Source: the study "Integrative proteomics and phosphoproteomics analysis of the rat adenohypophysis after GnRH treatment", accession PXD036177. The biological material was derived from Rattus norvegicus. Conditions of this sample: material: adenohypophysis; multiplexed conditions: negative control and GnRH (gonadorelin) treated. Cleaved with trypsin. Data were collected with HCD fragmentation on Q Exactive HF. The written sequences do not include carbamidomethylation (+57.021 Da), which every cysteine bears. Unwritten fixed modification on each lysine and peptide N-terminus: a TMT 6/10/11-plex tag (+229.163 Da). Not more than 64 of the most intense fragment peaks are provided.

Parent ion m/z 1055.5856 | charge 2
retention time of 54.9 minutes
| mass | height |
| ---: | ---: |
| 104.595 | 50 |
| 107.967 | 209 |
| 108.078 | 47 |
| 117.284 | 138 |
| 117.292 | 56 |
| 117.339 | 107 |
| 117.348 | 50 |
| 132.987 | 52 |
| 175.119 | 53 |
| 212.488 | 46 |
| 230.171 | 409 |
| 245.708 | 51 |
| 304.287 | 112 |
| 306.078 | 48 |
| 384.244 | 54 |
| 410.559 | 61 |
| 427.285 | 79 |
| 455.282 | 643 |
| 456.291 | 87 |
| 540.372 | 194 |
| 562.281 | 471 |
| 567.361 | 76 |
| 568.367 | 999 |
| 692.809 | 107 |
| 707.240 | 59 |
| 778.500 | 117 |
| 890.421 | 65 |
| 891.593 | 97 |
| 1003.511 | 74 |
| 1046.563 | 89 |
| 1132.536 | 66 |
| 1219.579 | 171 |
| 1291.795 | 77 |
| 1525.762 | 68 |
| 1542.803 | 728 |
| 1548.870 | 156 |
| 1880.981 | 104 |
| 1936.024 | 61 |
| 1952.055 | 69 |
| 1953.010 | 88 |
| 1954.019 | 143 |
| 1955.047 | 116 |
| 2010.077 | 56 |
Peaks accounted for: {"y1+": 175.119, "intact tag": 230.171, "b2+": 384.244, "a3+": 427.285, "b3+": 455.282, "a4+": 540.372, "y4+": 562.281, "b4+": 568.367, "b6+": 778.500, "y8+": 890.421, "b7+": 891.593, "y9+": 1003.511, "prec-H2O++": 1046.563, "y10+": 1132.536, "y11+": 1219.579, "b11+": 1291.795, "y14-NH3+": 1525.762, "y14+": 1542.803, "b14+": 1548.870, "b17+": 1936.024}
Top hit: PGALPLLSELAAADNCLR
Confidence in the match: 0.99
Calculated mass: 2109.1455 Da
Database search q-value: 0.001
From protein: Leucine rich repeat containing 47 (Lrrc47, F1LT49)
Organism: Rattus norvegicus
Observed mass: 2109.157 Da
Residues whose order the peaks leave open: P1-G2, P5-L6, A12-D14, N15-L17